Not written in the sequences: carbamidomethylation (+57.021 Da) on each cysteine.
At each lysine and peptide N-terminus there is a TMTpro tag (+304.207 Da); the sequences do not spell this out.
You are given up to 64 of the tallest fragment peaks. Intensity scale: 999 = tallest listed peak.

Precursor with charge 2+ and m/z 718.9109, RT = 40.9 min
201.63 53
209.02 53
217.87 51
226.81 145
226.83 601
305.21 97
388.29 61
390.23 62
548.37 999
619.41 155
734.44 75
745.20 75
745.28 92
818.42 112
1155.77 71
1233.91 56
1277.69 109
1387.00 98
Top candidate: FNHDAPK (prob. 0.95)
Theoretical neutral mass: 1435.8069 Da | Mass error: +0.2 ppm | Share of listed intensity explained: 48% | Backbone bonds with an ion: 3 of 6 | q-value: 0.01 | Stretches of unproven order: F1-H3, P6-K7
Assigned peaks:
201.63 53 none
209.02 53 none
217.87 51 none
226.81 145 none
226.83 601 none
305.21 97 cleaved tag
388.29 61 none
390.23 62 none
548.37 999 y2
619.41 155 y3
734.44 75 y4
745.20 75 none
745.28 92 none
818.42 112 b4
1155.77 71 none
1233.91 56 none
1277.69 109 none
1387.00 98 none

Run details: The sample was digested using trypsin. The measurements were made on Orbitrap Fusion Lumos.